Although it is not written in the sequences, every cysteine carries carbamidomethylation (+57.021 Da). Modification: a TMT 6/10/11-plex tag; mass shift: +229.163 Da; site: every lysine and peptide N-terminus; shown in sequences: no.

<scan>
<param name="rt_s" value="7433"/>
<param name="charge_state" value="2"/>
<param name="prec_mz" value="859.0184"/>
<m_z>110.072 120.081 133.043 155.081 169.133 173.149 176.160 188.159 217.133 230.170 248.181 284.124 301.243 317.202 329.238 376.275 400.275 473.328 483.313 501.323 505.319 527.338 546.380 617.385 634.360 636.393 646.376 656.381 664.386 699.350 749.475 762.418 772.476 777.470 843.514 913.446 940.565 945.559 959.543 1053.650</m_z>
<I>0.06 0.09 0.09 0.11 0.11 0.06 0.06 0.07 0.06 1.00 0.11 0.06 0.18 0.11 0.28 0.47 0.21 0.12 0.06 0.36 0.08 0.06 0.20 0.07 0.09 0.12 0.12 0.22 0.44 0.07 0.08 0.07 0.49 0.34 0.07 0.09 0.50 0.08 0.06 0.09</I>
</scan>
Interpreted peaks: 376.275 [y1], 546.380 [y3], 772.476 [y5], 843.514 [y6], 940.565 [y7], 1053.650 [y8], 329.238 [b1], 400.275 [b2], 501.323 [b3], 664.386 [b4], 777.470 [b5], 945.559 [b7], 483.313 [b3-H2O], 646.376 [b4-H2O], 301.243 [a1], 473.328 [a3], 636.393 [a4], 749.475 [a5], 284.124 [PEG internal], 230.170 [whole tag]
Proposed peptide: VATYLPAPEGLK, 0.99
PTMs: only the fixed ones; Chemical formula: C75[13C]8H135N15[15N]2O21; Mass error: -0.3 ppm; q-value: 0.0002; Precursor neutral mass: 1716.022 Da; Residues whose order the peaks leave open: P8-E9, G10-L11

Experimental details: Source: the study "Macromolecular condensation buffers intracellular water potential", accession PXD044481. Sampled organism(s): Mus musculus. Proteolytic enzyme: trypsin. Spectra were acquired by HCD fragmentation; the instrument was Q Exactive.